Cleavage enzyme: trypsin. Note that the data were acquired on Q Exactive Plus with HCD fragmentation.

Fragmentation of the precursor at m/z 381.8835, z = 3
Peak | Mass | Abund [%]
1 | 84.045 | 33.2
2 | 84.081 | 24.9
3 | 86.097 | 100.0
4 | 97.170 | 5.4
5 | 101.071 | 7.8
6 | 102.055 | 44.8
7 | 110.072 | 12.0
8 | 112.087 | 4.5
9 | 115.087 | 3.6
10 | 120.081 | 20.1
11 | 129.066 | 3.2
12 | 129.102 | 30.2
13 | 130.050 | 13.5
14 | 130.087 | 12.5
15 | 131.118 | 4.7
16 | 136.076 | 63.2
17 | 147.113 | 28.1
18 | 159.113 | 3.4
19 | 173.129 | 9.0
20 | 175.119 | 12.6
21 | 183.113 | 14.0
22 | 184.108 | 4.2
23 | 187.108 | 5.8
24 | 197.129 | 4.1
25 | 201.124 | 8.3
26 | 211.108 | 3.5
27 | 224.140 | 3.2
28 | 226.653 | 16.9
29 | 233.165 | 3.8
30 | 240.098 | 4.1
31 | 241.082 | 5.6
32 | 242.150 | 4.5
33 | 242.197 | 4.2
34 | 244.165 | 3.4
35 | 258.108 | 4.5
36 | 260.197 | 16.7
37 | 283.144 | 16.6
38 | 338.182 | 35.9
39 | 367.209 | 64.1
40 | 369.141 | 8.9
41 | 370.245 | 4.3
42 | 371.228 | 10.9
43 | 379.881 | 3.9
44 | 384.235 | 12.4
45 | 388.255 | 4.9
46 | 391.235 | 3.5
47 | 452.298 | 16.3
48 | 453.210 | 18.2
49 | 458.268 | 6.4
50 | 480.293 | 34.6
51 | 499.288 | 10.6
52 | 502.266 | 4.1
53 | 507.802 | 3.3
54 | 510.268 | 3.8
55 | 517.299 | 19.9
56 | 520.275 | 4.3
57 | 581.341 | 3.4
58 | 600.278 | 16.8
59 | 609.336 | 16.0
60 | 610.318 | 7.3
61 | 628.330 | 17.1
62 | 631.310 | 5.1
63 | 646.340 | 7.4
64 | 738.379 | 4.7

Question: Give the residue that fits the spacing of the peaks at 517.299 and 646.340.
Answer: Gap 129.041: glutamate (E), residue mass 129.043.

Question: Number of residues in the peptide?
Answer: A total of 9 residues.

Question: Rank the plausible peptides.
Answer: EVRIEEQLK
Match confidence: confident, 99%

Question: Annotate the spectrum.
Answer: 84.045 -> imm. E-H2O, 84.081 -> imm. K-NH3, 86.097 -> imm. L/I, 101.071 -> imm. Q, 102.055 -> a1+, 112.087 -> imm. R-NH3, 129.102 -> y1-H2O+, 130.087 -> y1-NH3+, 147.113 -> y1+, 184.108 -> b3-H2O++, 201.124 -> a2+, 211.108 -> b2-H2O+, 240.098 -> internal EQ-H2O, 242.150 -> internal QL, 258.108 -> internal EQ, 260.197 -> y2+, 367.209 -> b3-H2O+, 370.245 -> y3-H2O+, 371.228 -> y3-NH3+, 388.255 -> y3+, 458.268 -> y7++, 480.293 -> b4-H2O+, 499.288 -> y4-H2O+, 507.802 -> y8++, 517.299 -> y4+, 609.336 -> b5-H2O+, 610.318 -> b5-NH3+, 628.330 -> y5-H2O+, 646.340 -> y5+, 738.379 -> b6-H2O+

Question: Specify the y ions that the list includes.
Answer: y1, y2, y3, y4, y5, y7 and y8.

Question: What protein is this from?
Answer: GTPase-activating protein (RasGAP1, P48423), residues 38 to 46.

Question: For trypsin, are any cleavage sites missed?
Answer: It contains 1, located after R3.

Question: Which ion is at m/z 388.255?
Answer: m/z 388.255 is identified as y3+, representing the last 3 residues (QLK), charge 1+.